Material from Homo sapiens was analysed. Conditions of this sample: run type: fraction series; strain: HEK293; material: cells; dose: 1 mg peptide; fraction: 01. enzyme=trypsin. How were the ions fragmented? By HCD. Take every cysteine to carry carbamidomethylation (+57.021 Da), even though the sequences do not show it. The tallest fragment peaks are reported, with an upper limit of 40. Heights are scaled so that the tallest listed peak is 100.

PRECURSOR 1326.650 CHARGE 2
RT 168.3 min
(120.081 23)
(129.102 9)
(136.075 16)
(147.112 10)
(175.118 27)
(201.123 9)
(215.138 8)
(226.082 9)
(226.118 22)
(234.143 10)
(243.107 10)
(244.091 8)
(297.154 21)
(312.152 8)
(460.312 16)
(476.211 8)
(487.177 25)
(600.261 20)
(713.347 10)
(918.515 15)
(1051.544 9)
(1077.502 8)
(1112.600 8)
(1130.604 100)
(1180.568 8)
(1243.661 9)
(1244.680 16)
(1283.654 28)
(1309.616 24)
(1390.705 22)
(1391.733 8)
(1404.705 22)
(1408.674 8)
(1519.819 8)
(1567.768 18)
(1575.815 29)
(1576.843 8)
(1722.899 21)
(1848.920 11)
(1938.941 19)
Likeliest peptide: NQEDLLSEFGQFLPDANSSVLLSK picked at isotope +1, 90%
Modifications: none | Intensity explained: 48% | Protein match: Paired amphipathic helix protein Sin3a (SIN3A, Q96ST3) | Species: Homo sapiens | Residues whose order the peaks leave open: N1-Q2, E3-D4, S7-E8, G10-L13, P14-D15, A16-V20
Peak identities: 120.081 is F immonium; 129.102 is y1-H2O; 147.112 is y1; 201.123 is internal-LS; 226.082 is b2-NH3; 234.143 is y2; 243.107 is b2; 460.312 is y4; 487.177 is b4; 600.261 is b5; 713.347 is b6; 918.515 is y9; 1112.600 is y11-H2O; 1130.604 is y11; 1575.815 is y15; 1722.899 is y16